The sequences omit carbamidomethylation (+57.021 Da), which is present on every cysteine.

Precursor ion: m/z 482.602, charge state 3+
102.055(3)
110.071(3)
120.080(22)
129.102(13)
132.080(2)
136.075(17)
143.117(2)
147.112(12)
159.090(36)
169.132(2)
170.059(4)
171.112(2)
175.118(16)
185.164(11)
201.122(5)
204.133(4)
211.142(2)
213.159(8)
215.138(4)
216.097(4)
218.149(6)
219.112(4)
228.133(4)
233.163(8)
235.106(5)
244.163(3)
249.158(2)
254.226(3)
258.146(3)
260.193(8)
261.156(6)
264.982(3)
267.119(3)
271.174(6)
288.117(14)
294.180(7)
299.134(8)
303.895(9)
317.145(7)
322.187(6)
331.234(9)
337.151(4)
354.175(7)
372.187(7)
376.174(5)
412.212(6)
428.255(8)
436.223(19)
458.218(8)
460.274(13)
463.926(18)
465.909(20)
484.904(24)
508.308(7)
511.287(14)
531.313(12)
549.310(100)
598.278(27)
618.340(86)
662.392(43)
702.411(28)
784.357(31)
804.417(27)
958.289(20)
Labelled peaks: {"147.112": "y1", "218.149": "y2", "331.234": "y3", "460.274": "y4", "531.313": "y5", "618.340": "y6", "804.417": "y7", "213.159": "b2", "129.102": "y1-H2O", "201.122": "y2-NH3", "511.287": "b5-H2O", "185.164": "a2", "288.117": "int SAE", "299.134": "int TTN-H2O", "317.145": "int TTN", "102.055": "imm. E", "159.090": "imm. W"}
Proposed peptide: IVTTNLWSAELAK, probability 99%
Formula: C66H108N16O20
Calculated mass: 1444.7926 Da
Matched intensity: 34%
Cleavages seen: 8 of 12
Protein match: UDP-glucose 6-dehydrogenase (PPAR00522_LOCUS13861, A0A7S0YIZ8)
Residues: 205-217
Observed mass: 1444.784 Da

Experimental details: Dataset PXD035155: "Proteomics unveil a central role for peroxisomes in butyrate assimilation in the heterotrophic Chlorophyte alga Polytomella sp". In terms of species, the sample is from Polytomella sp. SAG 198.80. The proteins had been digested by trypsin. Spectra from Q Exactive HF.